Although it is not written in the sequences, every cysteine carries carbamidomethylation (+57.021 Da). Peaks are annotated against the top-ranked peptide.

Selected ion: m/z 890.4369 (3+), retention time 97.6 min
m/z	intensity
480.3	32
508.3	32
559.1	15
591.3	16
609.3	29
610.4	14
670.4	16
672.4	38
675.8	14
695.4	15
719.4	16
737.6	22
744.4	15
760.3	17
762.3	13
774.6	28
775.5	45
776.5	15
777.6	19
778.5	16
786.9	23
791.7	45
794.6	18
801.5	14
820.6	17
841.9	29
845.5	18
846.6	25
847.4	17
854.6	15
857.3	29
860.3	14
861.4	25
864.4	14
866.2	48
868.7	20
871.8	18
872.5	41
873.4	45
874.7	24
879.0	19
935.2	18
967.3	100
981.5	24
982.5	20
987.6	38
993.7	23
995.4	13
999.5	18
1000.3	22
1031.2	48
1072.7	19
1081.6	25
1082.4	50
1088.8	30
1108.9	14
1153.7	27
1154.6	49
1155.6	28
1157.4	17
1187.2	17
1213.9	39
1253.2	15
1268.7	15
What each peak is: 967.3 -> y18++ | 866.2 -> y16++ | 1031.2 -> y19++ | 791.7 -> b15++ or y22+++ | 1213.9 -> b23++ | 672.4 -> y6 | 987.6 -> y9 | 480.3 -> a5 | 508.3 -> b5 | 609.3 -> b6 | 841.9 -> b16++ | 1081.6 -> y20++ | 786.9 -> y14++ | 999.5 -> b19++ | 935.2 -> b18++ | 1157.4 -> b22++ | 591.3 -> b6-H2O | 719.4 -> b7-H2O | 801.5 -> y7 | 610.4 -> b6 isotope
Call: [-17.0265]-QVSPITQMAGTFEHATGEEPFALPK
Confidence: 99%
Calculated monoisotopic mass: 2668.2843 Da; Mass error: +1.7 ppm; Cleavages seen: 10 of 24; From protein: Dipeptidyl-peptidase (MXAN_3774, Q1D5W7); Taxon: Myxococcus xanthus

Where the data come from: organism=Myxococcus xanthus DK 1622. Recorded for this sample: strain: DK1622; material: colony cells from interaction zone; medium: CTT agar (1.5%); pairing: wild type with wild type (non-boundary); genotype: wild type. Protease used: trypsin. The spectra come from LTQ Orbitrap Velos, and fragmentation was by CID. Low-resolution MS/MS; allow 0.5 m/z on fragment masses.